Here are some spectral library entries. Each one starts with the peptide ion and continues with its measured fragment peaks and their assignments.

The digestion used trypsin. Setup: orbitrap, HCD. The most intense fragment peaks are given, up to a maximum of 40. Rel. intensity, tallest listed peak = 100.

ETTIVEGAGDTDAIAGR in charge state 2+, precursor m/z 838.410
[120.081, 49]
[136.075, 15]
[163.111, 13]
[175.119, 12] y1
[207.112, 17]
[235.106, 13]
[296.122, 13]
[303.175, 39] y3
[314.133, 92] b3-H2O
[332.144, 52] b3
[427.215, 47] b4-H2O
[445.227, 20] b4
[487.294, 16] y5
[703.367, 16] y7
[751.333, 13]
[765.359, 19] y16-NH3 2+
[875.414, 45] y9
[1003.477, 95] y11
[1132.521, 100] y12
[1231.580, 83] y13
[1353.583, 17]
[1354.566, 18]
Reliability: 0.99